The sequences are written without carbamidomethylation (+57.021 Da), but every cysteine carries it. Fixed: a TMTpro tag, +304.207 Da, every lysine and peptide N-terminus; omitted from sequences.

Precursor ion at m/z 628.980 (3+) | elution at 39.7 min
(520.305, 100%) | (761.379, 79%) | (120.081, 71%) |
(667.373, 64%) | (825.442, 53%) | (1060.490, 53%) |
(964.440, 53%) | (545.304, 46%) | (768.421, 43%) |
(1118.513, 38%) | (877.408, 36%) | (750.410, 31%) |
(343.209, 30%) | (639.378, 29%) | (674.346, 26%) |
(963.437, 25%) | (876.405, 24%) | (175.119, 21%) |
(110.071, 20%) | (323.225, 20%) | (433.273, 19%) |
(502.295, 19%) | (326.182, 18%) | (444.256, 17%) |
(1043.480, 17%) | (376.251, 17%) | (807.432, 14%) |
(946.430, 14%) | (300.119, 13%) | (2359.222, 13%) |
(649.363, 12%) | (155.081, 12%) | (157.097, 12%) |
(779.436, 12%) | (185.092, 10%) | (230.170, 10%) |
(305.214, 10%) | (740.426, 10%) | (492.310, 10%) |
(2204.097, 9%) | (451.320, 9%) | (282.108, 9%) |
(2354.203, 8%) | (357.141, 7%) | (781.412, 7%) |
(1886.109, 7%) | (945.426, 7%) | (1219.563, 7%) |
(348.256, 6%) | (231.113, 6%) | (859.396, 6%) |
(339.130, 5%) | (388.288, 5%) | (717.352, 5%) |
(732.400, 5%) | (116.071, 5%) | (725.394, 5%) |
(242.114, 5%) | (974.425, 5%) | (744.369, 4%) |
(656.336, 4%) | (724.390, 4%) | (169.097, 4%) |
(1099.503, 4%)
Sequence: AGSFTGPSDSETTPAR [99%]
Molecular formula: C73[13C]7H126N20[15N]2O30 | Calculated mass: 1883.9186 Da | Explained intensity: 74% | Bond coverage: 14 of 15 | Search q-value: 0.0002 | Order not fixed by the main ion series: P14-A15
Peak assignments: 520.305 -> b3+, 761.379 -> y7+, 120.081 -> immonium F, 667.373 -> b4+, 825.442 -> b6+, 1060.490 -> y10+, 545.304 -> y5+, 768.421 -> b5+, 750.410 -> b5-H2O+, 343.209 -> y3+, 639.378 -> a4+, 674.346 -> y6+, 963.437 -> y9+, 876.405 -> y8+, 175.119 -> y1+, 433.273 -> b2+, 502.295 -> b3-H2O+, 326.182 -> y3-NH3+, 444.256 -> y4+, 376.251 -> b1+, 807.432 -> b6-H2O+, 300.119 -> PSD internal, 649.363 -> b4-H2O+, 155.081 -> GP internal, 157.097 -> PS-CO internal, 185.092 -> PS internal, 305.214 -> intact tag, 740.426 -> a5+, 492.310 -> a3+, 282.108 -> PSD-H2O internal, 357.141 -> GPSD internal, 945.426 -> y9-H2O+, 348.256 -> a1+, 242.114 -> GPS internal, 656.336 -> y6-H2O+, 169.097 -> PA internal, 1099.503 -> y11-H2O+

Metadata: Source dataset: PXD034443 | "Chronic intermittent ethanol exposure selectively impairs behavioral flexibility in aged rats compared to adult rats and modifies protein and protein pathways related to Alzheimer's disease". The sample was obtained from Rattus norvegicus. Sample conditions: material: hippocampus; time: young adult (8 weeks old at start); tmt mix: ethanol gavage and water gavage rats; fraction: 17. The peptides come from proteins digested with trypsin. Mass spectrometer: Q Exactive HF.